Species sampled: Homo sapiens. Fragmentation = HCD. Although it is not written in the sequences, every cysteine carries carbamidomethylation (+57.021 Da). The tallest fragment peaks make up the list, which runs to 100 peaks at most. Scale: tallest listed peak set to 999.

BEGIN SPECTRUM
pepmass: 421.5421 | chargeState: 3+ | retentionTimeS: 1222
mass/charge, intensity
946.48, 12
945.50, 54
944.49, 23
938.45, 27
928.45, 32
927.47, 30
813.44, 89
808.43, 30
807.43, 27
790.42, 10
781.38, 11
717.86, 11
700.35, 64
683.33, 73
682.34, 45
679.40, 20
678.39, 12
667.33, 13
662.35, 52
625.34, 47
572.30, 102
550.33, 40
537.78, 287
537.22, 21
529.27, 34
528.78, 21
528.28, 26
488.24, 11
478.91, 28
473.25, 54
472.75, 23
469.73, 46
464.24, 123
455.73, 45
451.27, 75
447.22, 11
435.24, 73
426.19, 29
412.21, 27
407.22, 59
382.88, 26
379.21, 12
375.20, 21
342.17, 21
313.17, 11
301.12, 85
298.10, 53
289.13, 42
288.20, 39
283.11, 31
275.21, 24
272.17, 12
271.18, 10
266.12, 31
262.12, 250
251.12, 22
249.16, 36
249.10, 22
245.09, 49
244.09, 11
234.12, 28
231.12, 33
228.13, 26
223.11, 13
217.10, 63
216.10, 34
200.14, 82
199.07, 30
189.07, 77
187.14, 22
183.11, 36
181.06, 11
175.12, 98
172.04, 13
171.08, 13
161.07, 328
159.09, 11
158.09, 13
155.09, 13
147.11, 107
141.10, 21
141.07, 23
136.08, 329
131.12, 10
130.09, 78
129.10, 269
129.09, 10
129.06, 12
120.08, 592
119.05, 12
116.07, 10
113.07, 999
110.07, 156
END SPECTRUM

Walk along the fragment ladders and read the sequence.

The precursor has m/z 421.5421 and charge 3+, which gives a neutral mass of 1261.604 Da.

In the y series, reading runs from the C-terminus and begins at water plus a proton (19.018):
y1 147.11: +128.09 = K
y2 275.21: +128.10 = K
y3 435.24: +160.03 = C(+57.02)
y4 572.30: +137.06 = H
y5 700.35: +128.05 = Q
y6 813.44: +113.09 = L/I
y7 927.47: +114.03 = N
MH+ minus the last y ion: 335.14 = a stretch of undetermined residues

Partial sequence: <gap 335.14>NLQHCKK. Any L could be I.

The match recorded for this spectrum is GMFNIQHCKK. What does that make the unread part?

335.14 = GMF (calculated 335.130)
Whole peptide: calculated 1261.606 Da, measured 1261.604.

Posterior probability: 0.99
What each peak is: y1 +K 147.11, y2 +K 275.21, y3 +C 435.24, y4 +H 572.30, y5 +Q 700.35, y6 +I 813.44, y6 2+ 407.22, y7 +N 927.47, y7 2+ 464.24, y8 2+ +F 537.78, b2 +GM 189.07, y1-H2O 129.10, y1-NH3 130.09, y5-NH3 683.33, y5-NH3 2+ 342.17, y7-NH3 2+ 455.73, y8-NH3 2+ 529.27, a2 161.07, internal FNI 375.20, internal IQH 379.21, internal HCK 426.19, imm. H 110.07, imm. F 120.08
Probable second peptide in the scan: LNESYKHEQVYIR, 4+, precursor 420.47. Ions: y1 175.12, b2 228.13, y2 288.20, y3 451.27, y4 550.33, y5 678.39, y6 807.43, y7 944.49